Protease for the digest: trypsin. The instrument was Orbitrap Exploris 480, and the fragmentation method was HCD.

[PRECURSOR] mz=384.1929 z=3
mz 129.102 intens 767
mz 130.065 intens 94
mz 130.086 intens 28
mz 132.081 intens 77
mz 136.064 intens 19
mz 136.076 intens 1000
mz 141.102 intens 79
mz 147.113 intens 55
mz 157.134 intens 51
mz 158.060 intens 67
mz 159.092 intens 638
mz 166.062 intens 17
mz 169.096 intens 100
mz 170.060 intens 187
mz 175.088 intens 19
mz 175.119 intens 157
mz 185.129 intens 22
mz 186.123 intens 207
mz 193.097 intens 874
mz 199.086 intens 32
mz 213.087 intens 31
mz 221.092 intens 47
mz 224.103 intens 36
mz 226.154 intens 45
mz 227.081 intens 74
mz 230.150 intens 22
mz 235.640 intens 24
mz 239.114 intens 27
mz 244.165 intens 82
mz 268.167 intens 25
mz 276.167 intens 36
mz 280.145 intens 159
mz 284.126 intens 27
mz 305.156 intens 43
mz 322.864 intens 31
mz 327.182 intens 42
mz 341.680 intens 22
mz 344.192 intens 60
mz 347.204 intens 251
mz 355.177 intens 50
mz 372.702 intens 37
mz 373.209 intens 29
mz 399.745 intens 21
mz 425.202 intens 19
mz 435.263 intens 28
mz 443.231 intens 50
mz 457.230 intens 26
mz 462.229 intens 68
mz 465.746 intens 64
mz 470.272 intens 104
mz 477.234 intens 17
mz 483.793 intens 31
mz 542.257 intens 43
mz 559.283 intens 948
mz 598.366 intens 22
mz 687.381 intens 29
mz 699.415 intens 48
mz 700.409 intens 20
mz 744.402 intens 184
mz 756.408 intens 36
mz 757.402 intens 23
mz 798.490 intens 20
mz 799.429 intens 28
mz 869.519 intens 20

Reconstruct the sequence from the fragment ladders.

The precursor's neutral mass is 1149.557 Da, given m/z 384.1929 and charge 3+.

For the y series, read from the C-terminus and start from water plus a proton (19.018):
y1 175.119: +156.101 = R
y2 276.167: +101.048 = T
y3 347.204: +71.037 = A
y4 462.229: +115.025 = D
y5 559.283: +97.054 = P
y6 687.381: +128.098 = K
y7 744.402: +57.021 = G
Subtract the last y ion from the whole peptide (MH+): 406.16 = residues not identified by this step

Together the steps give [406.16]GKPDATR, with each open stretch written as its mass.

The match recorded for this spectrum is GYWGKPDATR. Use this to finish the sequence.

406.16 = GYW (calculated 406.164)
Peptide mass: 1149.557 Da (calculated).

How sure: high
Marked peaks: 175.12 (y1), 276.17 (y2), 347.20 (y3), 462.23 (y4), 559.28 (y5), 280.15 (y5++), 687.38 (y6), 344.19 (y6++), 744.40 (y7), 372.70 (y7++), 465.75 (y8++), 221.09 (b2), 542.26 (y5-NH3), 457.23 (y8-NH3++), 193.10 (a2), 186.12 (int GK), 213.09 (int PD), 226.15 (int KP), 284.13 (int PDA), 136.08 (imm. Y), 159.09 (imm. W)
Likely also present: LAPAVTKPTPR, charge 3, m/z 384.24; its peaks: 185.13 (b2), 470.27 (y4), 598.37 (y5), 699.42 (y6), 869.52 (y8)